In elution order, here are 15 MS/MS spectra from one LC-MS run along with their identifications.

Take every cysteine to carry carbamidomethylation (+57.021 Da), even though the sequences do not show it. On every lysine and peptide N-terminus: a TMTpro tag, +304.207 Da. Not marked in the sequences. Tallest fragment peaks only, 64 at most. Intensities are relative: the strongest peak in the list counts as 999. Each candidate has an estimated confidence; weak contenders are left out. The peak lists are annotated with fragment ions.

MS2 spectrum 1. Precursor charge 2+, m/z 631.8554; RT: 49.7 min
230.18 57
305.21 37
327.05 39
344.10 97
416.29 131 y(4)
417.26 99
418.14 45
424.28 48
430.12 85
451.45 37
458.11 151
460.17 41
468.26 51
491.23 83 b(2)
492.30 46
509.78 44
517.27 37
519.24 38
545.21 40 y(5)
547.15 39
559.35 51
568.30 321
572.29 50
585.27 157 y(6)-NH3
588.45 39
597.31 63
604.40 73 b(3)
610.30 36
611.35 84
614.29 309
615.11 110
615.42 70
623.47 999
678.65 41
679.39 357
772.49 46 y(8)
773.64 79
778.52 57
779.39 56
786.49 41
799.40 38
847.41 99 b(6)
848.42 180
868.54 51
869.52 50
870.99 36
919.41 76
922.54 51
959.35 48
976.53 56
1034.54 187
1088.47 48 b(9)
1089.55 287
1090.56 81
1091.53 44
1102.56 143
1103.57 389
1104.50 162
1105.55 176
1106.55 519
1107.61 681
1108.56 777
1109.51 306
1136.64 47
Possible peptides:
#1 GELGGEAGLR: very likely
Bond coverage: 5 of 9 | Protein: Malto-oligosyltrehalose synthase (KY5_6309c, A0A291QIH6) | Precursor neutral mass: 1261.696 Da | Order not shown by the fragments: G1-E2, A7-L9

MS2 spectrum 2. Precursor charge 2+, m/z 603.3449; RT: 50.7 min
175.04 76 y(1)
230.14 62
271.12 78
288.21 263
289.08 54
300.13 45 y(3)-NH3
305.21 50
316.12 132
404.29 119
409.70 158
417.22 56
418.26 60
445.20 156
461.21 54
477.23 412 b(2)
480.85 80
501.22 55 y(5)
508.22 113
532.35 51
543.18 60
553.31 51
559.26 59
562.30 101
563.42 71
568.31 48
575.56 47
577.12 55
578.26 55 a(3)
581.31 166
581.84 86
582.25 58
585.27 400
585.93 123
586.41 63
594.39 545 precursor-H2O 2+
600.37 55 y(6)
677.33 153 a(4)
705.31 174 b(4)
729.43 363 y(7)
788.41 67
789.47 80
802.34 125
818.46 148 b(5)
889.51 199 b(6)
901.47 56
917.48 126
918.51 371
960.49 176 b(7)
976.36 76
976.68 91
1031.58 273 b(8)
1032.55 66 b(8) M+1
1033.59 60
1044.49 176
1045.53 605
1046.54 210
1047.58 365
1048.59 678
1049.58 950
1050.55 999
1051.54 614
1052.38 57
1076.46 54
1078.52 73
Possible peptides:
#1 GDEVLAAAR: near certain
Bond coverage: 7 of 8 | Protein: Putative two-component system response regulator (KY5_5237, A0A291QFN5) | Precursor neutral mass: 1204.675 Da | Order not shown by the fragments: G1-D2

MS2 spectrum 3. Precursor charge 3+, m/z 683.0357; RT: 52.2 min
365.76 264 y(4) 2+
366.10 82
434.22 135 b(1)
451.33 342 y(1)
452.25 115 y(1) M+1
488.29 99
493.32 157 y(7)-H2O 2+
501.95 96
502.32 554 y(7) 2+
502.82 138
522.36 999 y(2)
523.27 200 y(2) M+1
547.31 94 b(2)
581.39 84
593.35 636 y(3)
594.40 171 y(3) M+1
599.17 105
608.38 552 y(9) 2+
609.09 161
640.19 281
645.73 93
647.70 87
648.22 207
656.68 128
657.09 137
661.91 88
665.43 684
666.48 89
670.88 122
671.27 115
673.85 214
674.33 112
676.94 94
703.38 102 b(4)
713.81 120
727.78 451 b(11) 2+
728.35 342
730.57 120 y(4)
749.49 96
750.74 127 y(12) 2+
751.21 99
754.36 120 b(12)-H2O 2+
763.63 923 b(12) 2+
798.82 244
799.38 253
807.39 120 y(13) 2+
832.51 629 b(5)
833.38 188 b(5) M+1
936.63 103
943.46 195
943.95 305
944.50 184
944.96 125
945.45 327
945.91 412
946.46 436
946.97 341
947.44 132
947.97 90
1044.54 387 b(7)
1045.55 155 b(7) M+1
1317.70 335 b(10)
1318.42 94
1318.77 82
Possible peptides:
#1 ELGVEPDSADHAAK: near certain
Bond coverage: 9 of 13 | Protein: Phosphoglycolate phosphatase protein (KY5_3000c, A0A291Q8Y1) | Precursor neutral mass: 2046.085 Da | Order not shown by the fragments: G3-V4, P6-D7, S8-D10

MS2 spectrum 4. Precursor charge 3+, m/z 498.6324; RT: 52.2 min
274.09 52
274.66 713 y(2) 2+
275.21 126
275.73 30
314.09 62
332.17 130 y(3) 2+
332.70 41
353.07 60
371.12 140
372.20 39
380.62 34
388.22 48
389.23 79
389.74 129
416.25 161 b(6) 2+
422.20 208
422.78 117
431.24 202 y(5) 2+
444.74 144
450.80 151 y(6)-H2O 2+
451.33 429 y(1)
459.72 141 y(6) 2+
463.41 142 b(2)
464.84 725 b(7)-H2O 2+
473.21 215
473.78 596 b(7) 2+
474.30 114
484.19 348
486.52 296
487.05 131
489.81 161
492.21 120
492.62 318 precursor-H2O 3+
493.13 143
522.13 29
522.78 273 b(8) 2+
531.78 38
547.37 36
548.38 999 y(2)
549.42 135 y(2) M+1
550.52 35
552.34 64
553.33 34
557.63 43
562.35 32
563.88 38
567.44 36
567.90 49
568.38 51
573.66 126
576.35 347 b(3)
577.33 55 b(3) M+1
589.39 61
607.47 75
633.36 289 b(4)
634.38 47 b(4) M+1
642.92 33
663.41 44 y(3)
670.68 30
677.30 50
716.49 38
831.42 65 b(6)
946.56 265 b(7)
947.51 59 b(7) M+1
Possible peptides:
#1 GTIGPTDPK: near certain
Bond coverage: 6 of 8 | Protein: Uncharacterized protein (KY5_7205, A0A291QL87) | Precursor neutral mass: 1492.875 Da | Order not shown by the fragments: G1-T2, P5-T6

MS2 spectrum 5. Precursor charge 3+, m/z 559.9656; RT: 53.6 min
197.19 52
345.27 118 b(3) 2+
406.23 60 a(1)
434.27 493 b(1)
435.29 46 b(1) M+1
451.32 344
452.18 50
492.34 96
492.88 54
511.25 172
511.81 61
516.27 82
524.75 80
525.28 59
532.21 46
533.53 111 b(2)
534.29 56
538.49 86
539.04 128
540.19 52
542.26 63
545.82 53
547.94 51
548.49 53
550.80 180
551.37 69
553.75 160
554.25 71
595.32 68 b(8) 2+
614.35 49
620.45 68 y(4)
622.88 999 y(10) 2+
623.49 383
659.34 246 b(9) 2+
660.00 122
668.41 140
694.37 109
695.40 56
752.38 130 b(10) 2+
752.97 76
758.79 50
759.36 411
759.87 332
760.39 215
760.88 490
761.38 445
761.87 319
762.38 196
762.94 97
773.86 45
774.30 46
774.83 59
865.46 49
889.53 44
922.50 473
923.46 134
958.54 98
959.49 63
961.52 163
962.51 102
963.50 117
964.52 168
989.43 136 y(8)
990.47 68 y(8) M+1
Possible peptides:
#1 EVRPSNAMQWR: near certain
Bond coverage: 7 of 10 | Precursor neutral mass: 1676.875 Da | Order not shown by the fragments: P4-A7

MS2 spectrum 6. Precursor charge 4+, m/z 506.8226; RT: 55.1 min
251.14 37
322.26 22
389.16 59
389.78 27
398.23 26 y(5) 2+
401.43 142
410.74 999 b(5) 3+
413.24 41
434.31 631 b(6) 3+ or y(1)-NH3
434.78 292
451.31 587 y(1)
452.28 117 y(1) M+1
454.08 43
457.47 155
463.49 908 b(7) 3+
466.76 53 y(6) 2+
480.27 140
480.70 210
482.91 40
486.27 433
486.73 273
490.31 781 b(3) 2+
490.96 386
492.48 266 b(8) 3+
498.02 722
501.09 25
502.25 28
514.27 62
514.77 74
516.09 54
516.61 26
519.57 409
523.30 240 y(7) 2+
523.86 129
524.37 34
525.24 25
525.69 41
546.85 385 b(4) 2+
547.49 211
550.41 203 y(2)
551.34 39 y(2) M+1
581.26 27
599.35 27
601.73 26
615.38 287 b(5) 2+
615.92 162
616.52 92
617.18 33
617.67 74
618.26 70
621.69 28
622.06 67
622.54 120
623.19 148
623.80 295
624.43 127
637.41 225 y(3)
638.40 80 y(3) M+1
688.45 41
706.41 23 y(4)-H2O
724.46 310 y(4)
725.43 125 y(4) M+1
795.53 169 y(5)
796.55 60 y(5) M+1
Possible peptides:
#1 LKEIHASSVK: near certain
Bond coverage: 7 of 9 | Precursor neutral mass: 2023.261 Da | Order not shown by the fragments: L1-E3

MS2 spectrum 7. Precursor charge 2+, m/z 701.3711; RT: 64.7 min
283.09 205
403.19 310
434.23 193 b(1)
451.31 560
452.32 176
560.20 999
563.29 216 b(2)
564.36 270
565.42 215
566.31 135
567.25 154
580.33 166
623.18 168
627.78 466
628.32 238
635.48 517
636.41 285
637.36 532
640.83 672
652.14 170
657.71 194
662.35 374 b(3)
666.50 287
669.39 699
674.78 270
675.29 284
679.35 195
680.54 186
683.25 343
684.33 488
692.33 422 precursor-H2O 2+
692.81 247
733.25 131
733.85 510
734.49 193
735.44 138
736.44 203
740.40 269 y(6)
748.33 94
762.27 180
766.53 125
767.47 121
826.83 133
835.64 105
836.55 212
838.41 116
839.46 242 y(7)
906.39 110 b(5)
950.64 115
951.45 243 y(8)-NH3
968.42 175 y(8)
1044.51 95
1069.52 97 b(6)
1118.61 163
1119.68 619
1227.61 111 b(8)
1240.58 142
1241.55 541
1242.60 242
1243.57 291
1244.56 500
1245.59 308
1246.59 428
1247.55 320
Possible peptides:
#1 EEVPFYTGR: very likely
Bond coverage: 6 of 8 | Protein: Coproheme decarboxylase (chdC, A0A291QIC1) | Precursor neutral mass: 1400.728 Da | Order not shown by the fragments: P4-F5, T7-G8

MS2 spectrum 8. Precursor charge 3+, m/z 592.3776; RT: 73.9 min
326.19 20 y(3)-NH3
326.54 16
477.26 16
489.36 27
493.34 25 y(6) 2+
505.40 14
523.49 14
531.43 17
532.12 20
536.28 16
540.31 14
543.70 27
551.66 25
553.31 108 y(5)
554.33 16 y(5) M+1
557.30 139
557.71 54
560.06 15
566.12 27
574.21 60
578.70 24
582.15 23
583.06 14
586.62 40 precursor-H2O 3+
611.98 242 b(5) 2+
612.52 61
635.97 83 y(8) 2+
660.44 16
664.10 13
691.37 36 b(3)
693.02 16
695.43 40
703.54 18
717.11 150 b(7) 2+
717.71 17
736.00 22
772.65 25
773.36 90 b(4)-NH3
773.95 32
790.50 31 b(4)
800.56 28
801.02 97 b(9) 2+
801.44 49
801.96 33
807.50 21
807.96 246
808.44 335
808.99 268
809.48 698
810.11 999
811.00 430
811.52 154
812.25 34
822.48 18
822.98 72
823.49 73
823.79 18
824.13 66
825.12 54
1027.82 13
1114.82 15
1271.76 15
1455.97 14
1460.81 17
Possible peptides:
#1 SIWVKPLPAR: very likely
Bond coverage: 6 of 9 | Protein: long-chain-fatty-acyl-CoA reductase (KY5_8106c, A0A291QNK7) | Precursor neutral mass: 1774.111 Da | Order not shown by the fragments: S1-I2, P6-L7, P8-A9

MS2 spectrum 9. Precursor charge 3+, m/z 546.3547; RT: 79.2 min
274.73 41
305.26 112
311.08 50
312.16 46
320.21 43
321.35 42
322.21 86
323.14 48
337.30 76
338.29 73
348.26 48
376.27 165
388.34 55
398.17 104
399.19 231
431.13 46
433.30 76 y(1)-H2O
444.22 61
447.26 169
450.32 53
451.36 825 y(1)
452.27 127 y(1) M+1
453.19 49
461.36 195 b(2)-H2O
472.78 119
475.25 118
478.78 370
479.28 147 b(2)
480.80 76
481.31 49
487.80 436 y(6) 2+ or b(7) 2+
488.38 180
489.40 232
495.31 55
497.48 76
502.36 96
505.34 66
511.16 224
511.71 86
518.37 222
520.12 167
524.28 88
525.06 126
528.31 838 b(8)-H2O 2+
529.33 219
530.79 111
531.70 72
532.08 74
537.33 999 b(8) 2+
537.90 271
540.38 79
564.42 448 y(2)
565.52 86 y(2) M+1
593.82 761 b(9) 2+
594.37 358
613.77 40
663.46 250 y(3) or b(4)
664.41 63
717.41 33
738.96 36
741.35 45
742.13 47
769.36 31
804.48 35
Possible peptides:
#1 SSIAPTIVLK: near certain
Bond coverage: 3 of 9 | Protein: Glutathione hydrolase proenzyme (KY5_6696, A0A291QJS0) | Precursor neutral mass: 1636.042 Da | Order not shown by the fragments: S1-S2, I3-V8

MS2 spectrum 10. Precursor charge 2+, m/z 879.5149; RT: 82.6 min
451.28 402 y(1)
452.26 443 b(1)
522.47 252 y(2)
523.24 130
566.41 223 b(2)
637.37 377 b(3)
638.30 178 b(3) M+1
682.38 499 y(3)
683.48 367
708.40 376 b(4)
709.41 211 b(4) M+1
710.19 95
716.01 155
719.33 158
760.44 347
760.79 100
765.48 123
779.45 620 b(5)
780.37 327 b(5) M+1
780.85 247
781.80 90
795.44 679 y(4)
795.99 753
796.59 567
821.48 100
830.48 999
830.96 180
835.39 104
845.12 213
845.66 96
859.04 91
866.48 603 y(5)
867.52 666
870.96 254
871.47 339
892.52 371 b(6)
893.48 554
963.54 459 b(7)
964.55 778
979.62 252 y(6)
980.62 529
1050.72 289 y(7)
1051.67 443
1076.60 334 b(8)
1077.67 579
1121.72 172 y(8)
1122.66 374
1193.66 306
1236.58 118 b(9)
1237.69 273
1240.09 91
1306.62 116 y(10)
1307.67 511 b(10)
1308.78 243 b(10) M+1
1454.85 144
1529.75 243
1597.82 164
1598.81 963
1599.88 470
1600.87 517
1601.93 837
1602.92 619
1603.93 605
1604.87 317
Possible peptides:
#1 FNAAALALCAK: near certain
Bond coverage: 10 of 10 | Protein: Putative integral membrane protein (KY5_2710, A0A291Q851) | Precursor neutral mass: 1757.015 Da | Order not shown by the fragments: none

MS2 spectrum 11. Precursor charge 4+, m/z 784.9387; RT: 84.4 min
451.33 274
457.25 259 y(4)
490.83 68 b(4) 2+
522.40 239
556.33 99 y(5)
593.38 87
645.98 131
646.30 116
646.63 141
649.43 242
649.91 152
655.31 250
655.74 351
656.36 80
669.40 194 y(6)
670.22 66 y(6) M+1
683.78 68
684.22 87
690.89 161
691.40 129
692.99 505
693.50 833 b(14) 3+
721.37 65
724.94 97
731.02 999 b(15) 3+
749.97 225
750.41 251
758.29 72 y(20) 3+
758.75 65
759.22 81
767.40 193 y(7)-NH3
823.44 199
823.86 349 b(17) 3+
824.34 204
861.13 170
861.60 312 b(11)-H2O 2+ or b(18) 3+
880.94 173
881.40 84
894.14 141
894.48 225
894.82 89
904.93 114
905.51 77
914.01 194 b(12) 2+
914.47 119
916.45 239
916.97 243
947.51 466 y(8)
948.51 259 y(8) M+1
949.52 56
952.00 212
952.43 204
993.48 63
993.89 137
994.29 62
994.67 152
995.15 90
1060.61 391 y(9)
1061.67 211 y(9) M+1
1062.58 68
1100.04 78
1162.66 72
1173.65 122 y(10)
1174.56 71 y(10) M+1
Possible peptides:
#1 AGKDEVTAPVYSHLIYDIVPGQR: near certain
Bond coverage: 9 of 22 | Protein: Pantothenate kinase (coaA, A0A291QDS0) | Precursor neutral mass: 3135.726 Da | Order not shown by the fragments: A1-K3, E5-S12, Y16-D17, P20-R23

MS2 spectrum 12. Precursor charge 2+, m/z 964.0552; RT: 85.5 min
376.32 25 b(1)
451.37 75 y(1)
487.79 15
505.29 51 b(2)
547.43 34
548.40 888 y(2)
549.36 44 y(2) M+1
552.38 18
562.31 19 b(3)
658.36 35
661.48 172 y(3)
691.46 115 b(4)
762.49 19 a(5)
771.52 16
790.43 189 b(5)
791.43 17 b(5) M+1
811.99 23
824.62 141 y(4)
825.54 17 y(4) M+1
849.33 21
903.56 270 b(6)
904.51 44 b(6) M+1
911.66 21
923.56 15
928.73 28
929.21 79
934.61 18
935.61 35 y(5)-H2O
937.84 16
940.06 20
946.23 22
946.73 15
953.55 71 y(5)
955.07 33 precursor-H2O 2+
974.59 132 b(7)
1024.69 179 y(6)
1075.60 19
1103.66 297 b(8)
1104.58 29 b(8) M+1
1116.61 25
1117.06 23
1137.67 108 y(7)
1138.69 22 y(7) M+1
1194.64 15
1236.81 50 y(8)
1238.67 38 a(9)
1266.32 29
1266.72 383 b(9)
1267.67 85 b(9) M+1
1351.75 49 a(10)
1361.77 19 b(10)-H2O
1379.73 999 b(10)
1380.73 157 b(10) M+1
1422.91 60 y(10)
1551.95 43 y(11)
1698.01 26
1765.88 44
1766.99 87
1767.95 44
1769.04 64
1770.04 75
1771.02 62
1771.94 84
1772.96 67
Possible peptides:
#1 AEGEVLAEYLPK: near certain
Bond coverage: 11 of 11 | Protein: Transamidase GatB domain protein (KY5_4329, A0A291QCX2) | Precursor neutral mass: 1926.096 Da | Order not shown by the fragments: none

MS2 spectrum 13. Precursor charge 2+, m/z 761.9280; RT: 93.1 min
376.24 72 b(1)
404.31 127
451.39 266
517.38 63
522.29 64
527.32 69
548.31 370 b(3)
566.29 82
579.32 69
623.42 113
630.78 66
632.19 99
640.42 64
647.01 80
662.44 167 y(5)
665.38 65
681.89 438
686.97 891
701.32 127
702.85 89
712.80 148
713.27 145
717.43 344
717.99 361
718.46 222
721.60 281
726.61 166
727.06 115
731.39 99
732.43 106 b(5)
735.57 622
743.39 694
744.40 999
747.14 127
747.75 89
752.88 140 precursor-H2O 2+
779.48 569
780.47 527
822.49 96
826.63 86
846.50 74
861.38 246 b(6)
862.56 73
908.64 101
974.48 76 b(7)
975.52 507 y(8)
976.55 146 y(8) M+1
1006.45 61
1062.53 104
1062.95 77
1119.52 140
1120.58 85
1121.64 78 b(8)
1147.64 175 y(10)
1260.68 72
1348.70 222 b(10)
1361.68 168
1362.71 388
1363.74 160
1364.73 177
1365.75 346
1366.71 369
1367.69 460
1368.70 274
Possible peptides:
#1 AGDLAELFQVR: very likely
Bond coverage: 7 of 10 | Protein: Molecular chaperone Hsp90 (KY5_3622c, A0A291QA26) | Precursor neutral mass: 1521.841 Da | Order not shown by the fragments: G2-D3, L4-A5, Q9-V10

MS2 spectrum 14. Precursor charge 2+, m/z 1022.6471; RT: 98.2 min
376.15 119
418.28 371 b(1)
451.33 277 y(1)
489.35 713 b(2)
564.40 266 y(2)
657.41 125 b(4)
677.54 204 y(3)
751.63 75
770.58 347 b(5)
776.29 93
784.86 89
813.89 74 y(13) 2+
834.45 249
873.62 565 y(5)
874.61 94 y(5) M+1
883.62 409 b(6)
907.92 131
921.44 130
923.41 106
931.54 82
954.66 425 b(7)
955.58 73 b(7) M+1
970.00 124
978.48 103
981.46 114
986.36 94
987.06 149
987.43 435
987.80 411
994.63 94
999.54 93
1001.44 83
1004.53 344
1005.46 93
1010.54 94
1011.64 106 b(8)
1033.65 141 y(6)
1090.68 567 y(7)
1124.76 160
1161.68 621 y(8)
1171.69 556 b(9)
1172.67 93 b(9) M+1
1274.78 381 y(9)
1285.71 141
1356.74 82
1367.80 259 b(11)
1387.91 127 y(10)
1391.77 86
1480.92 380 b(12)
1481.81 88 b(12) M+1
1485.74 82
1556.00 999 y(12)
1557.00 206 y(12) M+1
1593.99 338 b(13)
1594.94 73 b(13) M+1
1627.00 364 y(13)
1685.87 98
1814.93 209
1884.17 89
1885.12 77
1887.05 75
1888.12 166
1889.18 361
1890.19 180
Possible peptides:
#1 LAPALLAGCPVILK: near certain
Bond coverage: 11 of 13 | Protein: Aldehyde dehydrogenase (KY5_2391c, A0A291Q6S0) | Precursor neutral mass: 2043.280 Da | Order not shown by the fragments: P3-A4, P10-V11

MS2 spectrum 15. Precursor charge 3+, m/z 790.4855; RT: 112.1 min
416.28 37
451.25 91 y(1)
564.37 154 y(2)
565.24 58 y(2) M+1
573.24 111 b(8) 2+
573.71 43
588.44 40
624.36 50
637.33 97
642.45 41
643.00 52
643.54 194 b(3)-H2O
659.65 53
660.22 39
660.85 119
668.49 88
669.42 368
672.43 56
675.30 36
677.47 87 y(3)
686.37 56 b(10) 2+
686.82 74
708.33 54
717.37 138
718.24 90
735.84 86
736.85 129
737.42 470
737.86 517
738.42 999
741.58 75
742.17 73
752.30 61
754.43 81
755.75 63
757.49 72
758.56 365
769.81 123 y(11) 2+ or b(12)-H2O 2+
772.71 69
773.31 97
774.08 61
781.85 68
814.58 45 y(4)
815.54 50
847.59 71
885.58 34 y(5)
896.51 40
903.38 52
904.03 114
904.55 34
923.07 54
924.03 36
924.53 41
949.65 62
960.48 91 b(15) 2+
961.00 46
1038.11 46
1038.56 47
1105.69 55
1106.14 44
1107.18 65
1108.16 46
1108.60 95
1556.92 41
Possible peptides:
#1 LQDAVDQALLLAHLLK: very likely
Bond coverage: 7 of 15 | Protein: Transcriptional regulator, TetR family (KY5_6076, A0A291QHZ1) | Precursor neutral mass: 2368.435 Da | Order not shown by the fragments: L1-A8

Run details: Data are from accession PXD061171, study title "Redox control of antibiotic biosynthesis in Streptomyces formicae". The sample derives from Streptomyces formicae. The study examines how the formicamycin biosynthetic gene cluster in Streptomyces formicae is regulated by its pathway-specific regulators, including the redox-sensitive MarR-family repressor ForJ. Whole-cell proteomics compared wild type with a forJ deletion mutant grown on solid medium, using TMT16plex multiplexing with high-pH reversed-phase fractionation. Recorded for this sample: material: whole-cell biomass; medium: SFM agar; time: 5 days growth. Digestion of the proteins employed trypsin. Acquired on Orbitrap Eclipse with CID. Fragments were measured at unit resolution, so match them within 0.5 m/z.